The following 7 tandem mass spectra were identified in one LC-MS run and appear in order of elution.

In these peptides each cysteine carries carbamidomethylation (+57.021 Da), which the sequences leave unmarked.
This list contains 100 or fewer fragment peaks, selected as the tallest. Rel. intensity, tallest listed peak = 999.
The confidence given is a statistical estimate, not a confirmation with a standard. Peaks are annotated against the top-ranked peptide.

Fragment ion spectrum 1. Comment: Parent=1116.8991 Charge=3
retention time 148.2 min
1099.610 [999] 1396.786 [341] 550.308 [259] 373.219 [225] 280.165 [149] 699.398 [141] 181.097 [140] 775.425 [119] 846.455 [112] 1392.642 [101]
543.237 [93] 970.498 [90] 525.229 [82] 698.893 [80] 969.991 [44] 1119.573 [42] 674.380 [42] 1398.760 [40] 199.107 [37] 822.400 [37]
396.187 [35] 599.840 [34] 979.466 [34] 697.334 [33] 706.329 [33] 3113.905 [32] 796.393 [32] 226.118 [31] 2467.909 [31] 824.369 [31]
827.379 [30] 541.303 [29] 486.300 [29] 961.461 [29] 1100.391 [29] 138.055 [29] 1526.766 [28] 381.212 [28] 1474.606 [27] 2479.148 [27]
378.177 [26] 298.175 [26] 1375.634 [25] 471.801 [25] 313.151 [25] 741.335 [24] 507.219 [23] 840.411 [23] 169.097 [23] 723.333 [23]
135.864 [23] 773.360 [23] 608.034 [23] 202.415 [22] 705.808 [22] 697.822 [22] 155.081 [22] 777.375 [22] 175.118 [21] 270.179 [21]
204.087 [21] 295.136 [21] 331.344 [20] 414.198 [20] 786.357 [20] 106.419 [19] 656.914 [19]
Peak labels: 155.08 -> internal GP, 169.10 -> internal PA, 175.12 -> y1, 181.10 -> internal PT-H2O, 199.11 -> internal PT, 226.12 -> internal PAG, 280.17 -> internal PTV-H2O, 298.18 -> internal PTV, 313.15 -> internal TGGP, 373.22 -> y3, 414.20 -> internal PAGST, 486.30 -> y4, 541.30 -> y11-H2O^2, 543.24 -> internal PAGSTE, 550.31 -> y11^2, 599.84 -> y12^2, 674.38 -> y6, 698.89 -> y14^2, 706.33 -> b7-H2O, 775.43 -> y7, 777.38 -> b8-H2O, 846.46 -> y8, 979.47 -> b10-H2O, 1099.61 -> y11, 1119.57 -> y23^2, 1392.64 -> b15-H2O, 1396.79 -> y14
Proposed peptide: YTSTLGTATTGGPTTPAGSTEPTVPGVATSTLPTR - 90%
Mods: none
Chemical formula: C143H234N38O54
Cleavages seen: 10 of 34
Protein: Mucin-5B (MUC5B, Q9HC84)

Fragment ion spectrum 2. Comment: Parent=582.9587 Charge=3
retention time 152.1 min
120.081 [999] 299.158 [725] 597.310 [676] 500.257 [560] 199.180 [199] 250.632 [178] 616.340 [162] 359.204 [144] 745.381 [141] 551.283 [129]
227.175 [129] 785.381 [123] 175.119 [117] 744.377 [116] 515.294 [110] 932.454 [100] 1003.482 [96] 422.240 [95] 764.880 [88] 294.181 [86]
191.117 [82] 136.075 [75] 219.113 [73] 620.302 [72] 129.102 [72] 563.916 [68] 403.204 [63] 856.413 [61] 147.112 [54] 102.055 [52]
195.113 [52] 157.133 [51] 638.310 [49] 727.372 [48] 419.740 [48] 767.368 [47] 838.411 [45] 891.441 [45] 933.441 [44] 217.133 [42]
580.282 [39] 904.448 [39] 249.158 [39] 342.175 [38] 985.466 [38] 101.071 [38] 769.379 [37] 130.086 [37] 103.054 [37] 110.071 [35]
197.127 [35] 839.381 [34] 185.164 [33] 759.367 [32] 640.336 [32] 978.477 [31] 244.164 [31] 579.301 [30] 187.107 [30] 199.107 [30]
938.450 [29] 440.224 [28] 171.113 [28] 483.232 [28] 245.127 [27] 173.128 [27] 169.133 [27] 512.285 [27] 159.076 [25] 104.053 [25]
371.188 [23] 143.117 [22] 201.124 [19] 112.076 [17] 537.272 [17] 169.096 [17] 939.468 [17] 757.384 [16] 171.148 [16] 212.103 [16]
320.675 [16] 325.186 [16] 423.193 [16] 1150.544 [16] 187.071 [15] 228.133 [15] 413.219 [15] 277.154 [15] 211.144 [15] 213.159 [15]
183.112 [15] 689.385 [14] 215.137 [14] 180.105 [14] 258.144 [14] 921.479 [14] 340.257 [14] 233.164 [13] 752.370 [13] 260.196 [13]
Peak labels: 101.07 -> immonium Q, 102.06 -> immonium E, 120.08 -> immonium F, 169.10 -> internal AP, 169.13 -> internal PV-CO, 175.12 -> y1, 191.12 -> a2, 195.11 -> internal PP, 197.13 -> internal PV, 212.10 -> internal PGG, 217.13 -> internal FP-CO, 219.11 -> b2, 228.13 -> internal VQ, 245.13 -> internal FP, 250.63 -> y5^2, 294.18 -> internal PPV, 299.16 -> y6^2, 325.19 -> internal PVQ, 403.20 -> y4, 413.22 -> b4, 422.24 -> internal PPVQ, 483.23 -> y5-NH3, 500.26 -> y5, 512.29 -> b5, 551.28 -> internal PPVQE, 580.28 -> y6-NH3, 597.31 -> y6, 638.31 -> internal PPVQES, 640.34 -> b6, 744.38 -> y7, 752.37 -> b7-NH3, 764.88 -> y14^2, 769.38 -> b7, 838.41 -> b8-H2O, 839.38 -> b8-NH3, 856.41 -> b8, 891.44 -> y8, 978.48 -> y9, 985.47 -> b9-H2O, 1003.48 -> b9, 1150.54 -> b10
Proposed peptide: FAPPVQESFFPPGGNR - 99%
Mods: none
Chemical formula: C82H115N21O22
Cleavages seen: 11 of 15
Protein: Phospholipid-transporting ATPase IC (ATP8B1, O43520)

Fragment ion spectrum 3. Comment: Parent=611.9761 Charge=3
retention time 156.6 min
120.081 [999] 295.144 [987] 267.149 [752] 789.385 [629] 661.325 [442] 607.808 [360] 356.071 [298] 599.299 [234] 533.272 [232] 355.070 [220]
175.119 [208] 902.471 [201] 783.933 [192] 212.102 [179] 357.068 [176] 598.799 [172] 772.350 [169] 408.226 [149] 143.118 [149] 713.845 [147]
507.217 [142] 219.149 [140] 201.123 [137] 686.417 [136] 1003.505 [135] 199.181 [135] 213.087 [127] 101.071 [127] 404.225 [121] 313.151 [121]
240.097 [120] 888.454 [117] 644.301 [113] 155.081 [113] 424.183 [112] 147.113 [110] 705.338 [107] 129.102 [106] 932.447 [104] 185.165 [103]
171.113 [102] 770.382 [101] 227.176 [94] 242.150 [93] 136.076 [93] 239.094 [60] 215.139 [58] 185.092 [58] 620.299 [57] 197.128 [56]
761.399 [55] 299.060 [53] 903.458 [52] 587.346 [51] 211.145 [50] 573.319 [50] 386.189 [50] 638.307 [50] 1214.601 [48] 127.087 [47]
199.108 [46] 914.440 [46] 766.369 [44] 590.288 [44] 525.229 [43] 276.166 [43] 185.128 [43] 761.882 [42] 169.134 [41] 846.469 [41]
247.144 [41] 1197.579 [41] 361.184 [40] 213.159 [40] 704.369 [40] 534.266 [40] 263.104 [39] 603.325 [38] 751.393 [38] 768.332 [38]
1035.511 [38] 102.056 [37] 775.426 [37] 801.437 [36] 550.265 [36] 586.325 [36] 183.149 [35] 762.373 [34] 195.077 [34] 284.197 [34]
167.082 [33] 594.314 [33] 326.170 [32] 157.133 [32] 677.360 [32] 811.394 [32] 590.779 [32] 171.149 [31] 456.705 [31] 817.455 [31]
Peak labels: 101.07 -> immonium Q, 102.06 -> immonium E, 120.08 -> immonium F, 175.12 -> y1, 183.15 -> internal IP-CO, 185.09 -> internal PD-CO, 197.13 -> internal TL-H2O, 211.15 -> internal IP, 212.10 -> internal PN, 213.09 -> internal PD, 215.14 -> internal TL, 242.15 -> internal LQ, 267.15 -> a2, 276.17 -> y2, 295.14 -> b2, 313.15 -> internal PNT, 326.17 -> internal IPD, 386.19 -> y6-H2O^2, 404.23 -> y3, 408.23 -> b3, 424.18 -> internal PDPN, 525.23 -> internal PDPNT, 533.27 -> y4, 598.80 -> y10-H2O^2, 599.30 -> y10-NH3^2, 607.81 -> y10^2, 620.30 -> b5, 644.30 -> y5-NH3, 661.33 -> y5, 705.34 -> y12-NH3^2, 713.85 -> y12^2, 761.88 -> y13-NH3^2, 770.38 -> y13^2, 772.35 -> y6-NH3, 789.39 -> y6, 902.47 -> y7, 914.44 -> b8-H2O, 932.45 -> b8, 1003.51 -> y8, 1197.58 -> y10-NH3, 1214.60 -> y10
Proposed peptide: FFIPDPNTLQQEQTR - 99%
Mods: none
Chemical formula: C82H124N22O26
Cleavages seen: 11 of 14
Protein: Tyrosine-protein phosphatase non-receptor type 3 (PTPN3, P26045)

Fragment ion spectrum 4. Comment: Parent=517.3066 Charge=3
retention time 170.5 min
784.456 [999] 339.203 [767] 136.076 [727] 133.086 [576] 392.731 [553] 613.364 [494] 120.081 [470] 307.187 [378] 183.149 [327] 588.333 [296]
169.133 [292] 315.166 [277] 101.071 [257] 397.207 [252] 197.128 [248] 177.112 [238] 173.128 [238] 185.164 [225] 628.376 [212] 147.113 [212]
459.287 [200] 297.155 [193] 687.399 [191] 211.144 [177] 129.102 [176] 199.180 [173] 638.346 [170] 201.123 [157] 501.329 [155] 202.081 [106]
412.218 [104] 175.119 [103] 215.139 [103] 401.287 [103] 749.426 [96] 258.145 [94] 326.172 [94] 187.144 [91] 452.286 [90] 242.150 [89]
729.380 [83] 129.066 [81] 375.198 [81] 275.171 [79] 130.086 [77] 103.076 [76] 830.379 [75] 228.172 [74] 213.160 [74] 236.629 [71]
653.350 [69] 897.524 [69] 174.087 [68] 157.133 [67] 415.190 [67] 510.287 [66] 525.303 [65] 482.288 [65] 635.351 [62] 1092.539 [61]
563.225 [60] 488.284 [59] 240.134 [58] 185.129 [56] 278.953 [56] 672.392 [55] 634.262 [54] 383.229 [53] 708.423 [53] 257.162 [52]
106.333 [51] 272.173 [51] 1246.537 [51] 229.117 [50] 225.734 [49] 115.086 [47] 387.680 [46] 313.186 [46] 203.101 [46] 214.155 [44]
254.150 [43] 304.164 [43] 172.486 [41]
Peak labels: 101.07 -> immonium Q, 129.10 -> y1-H2O, 130.09 -> y1-NH3, 147.11 -> y1, 174.09 -> a2, 202.08 -> b2, 257.16 -> y2-H2O, 258.15 -> y2-NH3, 275.17 -> y2, 297.16 -> b3-H2O, 313.19 -> internal ALQ, 315.17 -> b3, 326.17 -> internal PVE, 339.20 -> internal PLQ, 392.73 -> y7^2, 397.21 -> internal PVEA, 412.22 -> b4, 452.29 -> internal IPLQ, 459.29 -> y4, 510.29 -> internal PVEAL, 525.30 -> b5, 588.33 -> y5, 635.35 -> b6-H2O, 638.35 -> internal PVEALQ, 687.40 -> y6, 749.43 -> b7-NH3, 784.46 -> y7
Proposed peptide: NSIPLQLPVEALQK - 90%
Mods: none
Chemical formula: C70H120N18O21
Cleavages seen: 10 of 13
Protein: F-box/LRR-repeat protein 6 (FBXL6, Q8N531)

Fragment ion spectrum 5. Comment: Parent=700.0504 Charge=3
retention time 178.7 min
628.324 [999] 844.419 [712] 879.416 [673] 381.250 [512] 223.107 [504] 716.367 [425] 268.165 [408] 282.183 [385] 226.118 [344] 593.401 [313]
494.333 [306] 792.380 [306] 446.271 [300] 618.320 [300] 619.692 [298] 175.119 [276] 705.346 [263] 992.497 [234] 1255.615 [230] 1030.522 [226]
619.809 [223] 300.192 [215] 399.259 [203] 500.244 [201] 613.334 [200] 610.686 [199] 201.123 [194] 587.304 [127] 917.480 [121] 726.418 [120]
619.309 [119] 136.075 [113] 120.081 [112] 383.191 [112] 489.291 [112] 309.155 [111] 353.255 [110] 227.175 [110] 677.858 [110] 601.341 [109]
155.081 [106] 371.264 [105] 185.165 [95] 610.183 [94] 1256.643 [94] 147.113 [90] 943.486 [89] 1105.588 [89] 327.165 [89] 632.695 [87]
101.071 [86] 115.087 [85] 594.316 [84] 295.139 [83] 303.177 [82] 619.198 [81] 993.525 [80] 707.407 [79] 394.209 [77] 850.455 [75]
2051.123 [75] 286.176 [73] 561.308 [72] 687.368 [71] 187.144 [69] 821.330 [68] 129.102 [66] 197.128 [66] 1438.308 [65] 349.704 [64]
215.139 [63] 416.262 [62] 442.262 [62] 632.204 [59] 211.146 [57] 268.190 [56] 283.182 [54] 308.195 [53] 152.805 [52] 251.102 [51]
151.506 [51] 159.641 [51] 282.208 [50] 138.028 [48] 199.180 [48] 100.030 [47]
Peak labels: 175.12 -> y1, 201.12 -> b2, 268.17 -> internal PGL, 282.18 -> b3-H2O, 286.18 -> internal SVV, 300.19 -> b3, 371.26 -> a4, 381.25 -> b4-H2O, 399.26 -> b4, 446.27 -> y4, 494.33 -> internal PGLLL, 618.32 -> y6, 705.35 -> y7, 792.38 -> y8, 850.46 -> y17^2, 879.42 -> y9, 992.50 -> y10, 1105.59 -> y11
Proposed peptide: ISVVPTQ(deam)PGLLLSSSGDGTLR - 85%; ISVVPTQPGLLLSSSGDGTLR picked at isotope +1 - 10%
The 1 Da shift has two readings: isotope or deamidation.
Mods: deamidation on Q7
Chemical formula: C91H156N24O32
Cleavages seen: 11 of 20
Protein: tRNA (guanine-N(7)-)-methyltransferase non-catalytic subunit WDR4 (WDR4, P57081)

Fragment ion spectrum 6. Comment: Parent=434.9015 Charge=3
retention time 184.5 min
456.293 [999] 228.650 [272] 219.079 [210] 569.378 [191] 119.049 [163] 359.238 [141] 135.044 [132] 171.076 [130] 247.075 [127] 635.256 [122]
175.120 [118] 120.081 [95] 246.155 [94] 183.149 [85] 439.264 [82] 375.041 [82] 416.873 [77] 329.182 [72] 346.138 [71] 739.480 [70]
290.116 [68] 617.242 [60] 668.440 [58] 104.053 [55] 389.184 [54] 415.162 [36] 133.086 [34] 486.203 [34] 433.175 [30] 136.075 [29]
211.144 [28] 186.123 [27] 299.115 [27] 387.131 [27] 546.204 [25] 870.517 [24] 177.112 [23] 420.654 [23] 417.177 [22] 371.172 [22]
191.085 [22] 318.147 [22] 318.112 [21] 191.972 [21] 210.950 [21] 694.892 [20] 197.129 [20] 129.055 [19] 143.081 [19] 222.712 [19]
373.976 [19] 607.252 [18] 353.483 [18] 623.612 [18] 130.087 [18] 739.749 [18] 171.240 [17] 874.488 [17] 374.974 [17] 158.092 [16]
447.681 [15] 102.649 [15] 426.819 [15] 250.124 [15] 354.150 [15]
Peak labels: 104.05 -> immonium M, 158.09 -> y1-NH3, 175.12 -> y1, 183.15 -> internal LP-CO, 211.14 -> internal LP, 219.08 -> a2, 228.65 -> y4^2, 246.16 -> y2, 247.08 -> b2, 290.12 -> internal SMA, 318.15 -> a3, 346.14 -> b3, 359.24 -> y3, 389.18 -> internal VSMA, 415.16 -> b4-H2O, 433.18 -> b4, 439.26 -> y4-NH3, 456.29 -> y4, 546.20 -> b5-H2O, 569.38 -> y5, 617.24 -> b6-H2O, 635.26 -> b6, 668.44 -> y6, 739.48 -> y7, 870.52 -> y8
Proposed peptide: DMVSMAVLPLAR - 99%
Mods: none
Chemical formula: C56H99N15O16S2
Cleavages seen: 10 of 11
Protein: Unconventional myosin-VIIb (MYO7B, Q6PIF6)

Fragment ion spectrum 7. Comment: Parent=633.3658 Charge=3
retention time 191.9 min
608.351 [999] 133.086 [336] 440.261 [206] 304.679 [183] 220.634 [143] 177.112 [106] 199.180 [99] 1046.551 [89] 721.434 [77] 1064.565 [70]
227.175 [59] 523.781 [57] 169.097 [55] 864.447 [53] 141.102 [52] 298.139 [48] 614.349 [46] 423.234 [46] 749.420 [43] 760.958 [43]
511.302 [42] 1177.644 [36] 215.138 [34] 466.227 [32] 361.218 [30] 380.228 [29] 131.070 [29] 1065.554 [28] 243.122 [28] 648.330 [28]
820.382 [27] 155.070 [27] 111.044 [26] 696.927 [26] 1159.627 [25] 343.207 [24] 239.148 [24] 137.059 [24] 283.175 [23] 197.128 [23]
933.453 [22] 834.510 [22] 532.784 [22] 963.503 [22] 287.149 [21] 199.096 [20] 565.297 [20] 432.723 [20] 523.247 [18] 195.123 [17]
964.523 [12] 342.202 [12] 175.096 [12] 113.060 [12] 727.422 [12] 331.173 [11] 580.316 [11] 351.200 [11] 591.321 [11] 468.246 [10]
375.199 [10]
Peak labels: 141.10 -> internal PA-CO, 169.10 -> internal PA, 197.13 -> internal TL-H2O, 199.18 -> a2, 215.14 -> internal TL, 220.63 -> y4^2, 227.18 -> b2, 304.68 -> y6^2, 342.20 -> b3, 343.21 -> y3, 351.20 -> internal PPGV, 361.22 -> y7^2, 423.23 -> y4-NH3, 440.26 -> y4, 466.23 -> internal PPGVD, 468.25 -> internal PGVDV, 511.30 -> y5, 565.30 -> internal PPGVDV, 591.32 -> y6-NH3, 608.35 -> y6, 721.43 -> y7, 749.42 -> b8, 834.51 -> y8, 864.45 -> b9, 963.50 -> b10, 1046.55 -> b11-H2O, 1064.57 -> b11, 1159.63 -> b12-H2O, 1177.64 -> b12
Proposed peptide: LLDGPPGVDVTLLPAPPAR - 99%
Mods: none
Chemical formula: C87H144N22O25
Cleavages seen: 11 of 18
Protein: Transforming acidic coiled-coil-containing protein 2 (TACC2, O95359)

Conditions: Biological source: Homo sapiens. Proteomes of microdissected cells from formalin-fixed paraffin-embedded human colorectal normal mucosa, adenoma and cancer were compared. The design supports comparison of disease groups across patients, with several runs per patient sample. Sample details: material: colorectal tissue, microdissected cells (FFPE); clinical group: adenoma. Enzyme: trypsin. Peptides were fragmented with HCD.